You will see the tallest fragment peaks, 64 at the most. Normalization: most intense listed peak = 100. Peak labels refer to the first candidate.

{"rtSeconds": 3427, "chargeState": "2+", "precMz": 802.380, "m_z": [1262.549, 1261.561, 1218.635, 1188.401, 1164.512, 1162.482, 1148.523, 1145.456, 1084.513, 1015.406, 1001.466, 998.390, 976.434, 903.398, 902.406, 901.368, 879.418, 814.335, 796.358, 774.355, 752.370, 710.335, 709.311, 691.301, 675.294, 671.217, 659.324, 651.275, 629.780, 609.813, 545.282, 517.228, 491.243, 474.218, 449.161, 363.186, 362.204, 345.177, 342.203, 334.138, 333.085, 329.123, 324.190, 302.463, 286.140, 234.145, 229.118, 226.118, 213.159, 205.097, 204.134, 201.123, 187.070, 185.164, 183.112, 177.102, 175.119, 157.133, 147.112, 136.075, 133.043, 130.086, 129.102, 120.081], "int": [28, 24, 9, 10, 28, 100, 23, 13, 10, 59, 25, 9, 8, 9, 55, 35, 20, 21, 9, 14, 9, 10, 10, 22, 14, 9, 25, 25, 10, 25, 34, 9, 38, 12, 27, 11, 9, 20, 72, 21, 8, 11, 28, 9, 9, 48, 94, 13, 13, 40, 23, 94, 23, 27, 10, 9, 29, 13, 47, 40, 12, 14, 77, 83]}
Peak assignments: [(175.119, "y1 +R"), (545.282, "y4 +PLC[Carbamidomethyl]"), (659.324, "y5 +N"), (774.355, "y6 +D"), (902.406, "y7 +Q"), (1001.466, "y8 +V"), (1148.523, "y9 +M[Oxidation]"), (1084.513, "y9-CH4SO"), (629.780, "y10-H2O++"), (133.043, "imm. C(cam)")]
Sequence: VDLQM[Oxidation]VQDNPLC[Carbamidomethyl]R, probability 0.90
Mods: oxidation on M5 and carbamidomethylation on C12
Theoretical neutral mass: 1602.7494 Da
Intensity explained: 14%
Bond coverage: 7 of 12
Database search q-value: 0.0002
From protein: phenylalanine--tRNA ligase (100124102, A0A7M7G8T4)
Residues: 477-489
Taxon: Nasonia vitripennis
Observed mass: 1602.745 Da
Order taken from the database: V1-Q4, P10-C12
Probable co-eluting peptide: EVLVFNSYC[Carbamidomethyl]EQSK [z=2] - y1 147.112, b2 229.118, y2 234.145, y4 491.243, y5 651.275, y6 814.335, y7 901.368, y8 1015.406, y9 1162.482

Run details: In terms of species, the sample is from Nasonia vitripennis. Digested with trypsin. What were the spectra measured on? Q Exactive HF.